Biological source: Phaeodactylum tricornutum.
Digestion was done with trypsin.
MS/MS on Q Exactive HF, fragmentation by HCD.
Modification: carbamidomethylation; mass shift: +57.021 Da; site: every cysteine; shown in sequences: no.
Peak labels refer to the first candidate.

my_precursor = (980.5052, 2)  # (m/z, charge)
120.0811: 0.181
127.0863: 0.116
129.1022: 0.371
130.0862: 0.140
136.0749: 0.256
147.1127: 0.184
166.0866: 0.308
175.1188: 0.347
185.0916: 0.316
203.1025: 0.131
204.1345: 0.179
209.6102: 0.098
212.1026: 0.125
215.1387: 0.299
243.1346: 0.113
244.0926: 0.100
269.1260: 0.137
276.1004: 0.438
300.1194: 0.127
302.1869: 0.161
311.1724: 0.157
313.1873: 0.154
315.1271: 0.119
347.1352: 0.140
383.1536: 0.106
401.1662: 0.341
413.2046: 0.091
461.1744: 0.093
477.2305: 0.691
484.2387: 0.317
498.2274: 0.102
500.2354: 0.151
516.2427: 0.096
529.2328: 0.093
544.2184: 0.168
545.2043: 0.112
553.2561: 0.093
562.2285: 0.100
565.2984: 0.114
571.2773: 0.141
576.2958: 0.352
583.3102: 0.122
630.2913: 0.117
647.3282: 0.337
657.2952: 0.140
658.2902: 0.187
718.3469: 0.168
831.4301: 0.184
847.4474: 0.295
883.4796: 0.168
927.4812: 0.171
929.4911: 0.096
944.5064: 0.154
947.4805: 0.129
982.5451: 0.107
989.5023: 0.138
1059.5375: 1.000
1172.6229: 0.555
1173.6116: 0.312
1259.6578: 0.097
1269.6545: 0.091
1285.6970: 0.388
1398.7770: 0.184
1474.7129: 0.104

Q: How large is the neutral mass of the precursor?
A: 1958.996 Da, found by subtracting 1.00728 from the m/z and multiplying the difference by 2.

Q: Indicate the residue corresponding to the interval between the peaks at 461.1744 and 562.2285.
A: gap=101.0541; residue=threonine (T); residue mass=101.0477

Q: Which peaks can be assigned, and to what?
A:
147.1127 → y1 +K
204.1345 → y2 +G
477.2305 → y5 +SAD
576.2958 → y6 +V
647.3282 → y7 +A
847.4474 → y9 +SL
1059.5375 → y11 +PD
1172.6229 → y12 +L
1285.6970 → y13 +I
1398.7770 → y14 +I
276.1004 → b3 +AGM[Oxidation]
347.1352 → b4 +A
461.1744 → b5 +N
562.2285 → b6 +T
129.1022 → y1-H2O
130.0862 → y1-NH3
212.1026 → b3-CH4SO
498.2274 → b6-CH4SO
544.2184 → b6-H2O
545.2043 → b6-NH3
657.2952 → b7-H2O
658.2902 → b7-NH3
883.4796 → b9-H2O
215.1387 → TI internal
244.0926 → ADG internal
300.1194 → PDS internal
413.2046 → LPDS internal
484.2387 → PDSLA internal
583.3102 → PDSLAV internal

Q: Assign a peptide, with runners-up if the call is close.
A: {"AGM[Oxidation]ANTIILPDSLAVSADGK": "99%"}

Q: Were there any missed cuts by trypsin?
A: No.

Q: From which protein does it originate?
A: Uncharacterized protein (PHATR_46878, B5Y426), residues 184 to 203.

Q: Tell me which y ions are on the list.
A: y1, y2, y5, y6, y7, y9, y11, y12, y13 and y14.